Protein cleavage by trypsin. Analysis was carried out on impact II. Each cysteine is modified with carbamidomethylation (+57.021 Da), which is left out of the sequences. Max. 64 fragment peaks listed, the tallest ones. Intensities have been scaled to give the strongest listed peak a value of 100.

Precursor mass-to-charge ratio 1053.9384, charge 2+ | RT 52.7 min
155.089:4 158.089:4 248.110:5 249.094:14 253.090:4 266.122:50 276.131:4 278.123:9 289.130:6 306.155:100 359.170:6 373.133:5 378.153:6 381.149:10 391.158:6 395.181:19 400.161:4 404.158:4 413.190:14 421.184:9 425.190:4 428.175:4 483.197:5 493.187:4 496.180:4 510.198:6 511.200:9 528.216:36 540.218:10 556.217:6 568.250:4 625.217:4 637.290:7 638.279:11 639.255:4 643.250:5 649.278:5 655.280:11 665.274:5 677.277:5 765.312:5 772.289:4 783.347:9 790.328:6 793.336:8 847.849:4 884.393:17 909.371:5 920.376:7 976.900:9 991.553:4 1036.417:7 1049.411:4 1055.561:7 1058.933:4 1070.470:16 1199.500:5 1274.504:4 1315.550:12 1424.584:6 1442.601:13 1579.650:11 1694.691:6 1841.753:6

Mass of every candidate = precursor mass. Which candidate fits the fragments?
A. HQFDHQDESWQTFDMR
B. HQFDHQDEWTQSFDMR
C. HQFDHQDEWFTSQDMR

B
How many b and y ions match? 16 for A, 19 for B and 16 for C.

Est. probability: 99%
Identified fragments: 306.155 = y2, 421.184 = y3, 568.250 = y4, 655.280 = y5, 783.347 = y6, 884.393 = y7, 1070.470 = y8, 1199.500 = y9, 1442.601 = y11, 1579.650 = y12, 790.328 = y12++, 1694.691 = y13, 847.849 = y13++, 1841.753 = y14, 266.122 = b2, 413.190 = b3, 528.216 = b4, 665.274 = b5, 793.336 = b6, 158.089 = y1-NH3, 289.130 = y2-NH3, 404.158 = y3-NH3, 1424.584 = y11-H2O, 976.900 = y15-NH3++, 248.110 = b2-H2O, 249.094 = b2-NH3, 395.181 = b3-H2O, 511.200 = b4-NH3, 510.198 = b8-H2O++, 253.090 = DH internal, 276.131 = QF internal, 373.133 = QDE internal, 381.149 = DHQ internal, 391.158 = QFD internal, 400.161 = FDH internal, 496.180 = DHQD internal